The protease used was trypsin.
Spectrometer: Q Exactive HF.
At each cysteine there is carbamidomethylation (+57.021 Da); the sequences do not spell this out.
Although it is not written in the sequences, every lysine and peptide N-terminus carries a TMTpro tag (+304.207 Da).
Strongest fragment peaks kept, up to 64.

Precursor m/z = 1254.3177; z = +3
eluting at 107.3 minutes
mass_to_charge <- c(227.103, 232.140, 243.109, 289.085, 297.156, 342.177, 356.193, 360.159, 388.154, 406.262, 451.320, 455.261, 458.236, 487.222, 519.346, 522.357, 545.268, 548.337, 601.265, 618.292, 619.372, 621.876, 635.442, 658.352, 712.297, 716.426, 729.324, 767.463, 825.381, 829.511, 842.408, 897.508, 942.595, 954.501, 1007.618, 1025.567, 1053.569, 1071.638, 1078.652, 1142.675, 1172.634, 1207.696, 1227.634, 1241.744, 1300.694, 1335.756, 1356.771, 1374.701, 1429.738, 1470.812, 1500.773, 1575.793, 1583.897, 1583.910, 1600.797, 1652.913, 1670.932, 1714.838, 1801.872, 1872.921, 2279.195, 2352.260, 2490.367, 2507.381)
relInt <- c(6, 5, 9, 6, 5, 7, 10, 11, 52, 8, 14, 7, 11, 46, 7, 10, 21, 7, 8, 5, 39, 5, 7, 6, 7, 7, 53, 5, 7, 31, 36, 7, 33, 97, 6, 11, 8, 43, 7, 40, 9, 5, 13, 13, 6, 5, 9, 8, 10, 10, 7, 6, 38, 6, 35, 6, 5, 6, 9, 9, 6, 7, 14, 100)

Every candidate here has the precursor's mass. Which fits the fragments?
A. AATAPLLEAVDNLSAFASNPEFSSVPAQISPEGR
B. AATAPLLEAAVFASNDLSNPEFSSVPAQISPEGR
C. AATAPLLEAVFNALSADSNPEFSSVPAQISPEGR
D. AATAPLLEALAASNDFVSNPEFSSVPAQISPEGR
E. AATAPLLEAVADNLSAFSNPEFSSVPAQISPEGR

Choose A, AATAPLLEAVDNLSAFASNPEFSSVPAQISPEGR. Tally of matched b and y ions: 24 for A, 18 for B, 19 for C, 18 for D and 19 for E.

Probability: 99%
Fragment annotation:
ion	m/z
internal PE	227.103
y(2)	232.140
internal PAQ	297.156
y(4)	458.236
y(5)	545.268
b(3)	548.337
b(4)	619.372
y(6)	658.352
b(5)	716.426
b(6)	829.511
b(7)	942.595
y(9)	954.501
y(10)	1053.569
b(8)	1071.638
b(9)	1142.675
y(12)	1227.634
b(10)	1241.744
b(11)	1356.771
y(13)	1374.701
b(12)	1470.812
b(13)	1583.897
y(15)	1600.797
b(14)-H2O	1652.913
b(14)	1670.932
y(16)	1714.838
y(17)	1801.872
y(18)	1872.921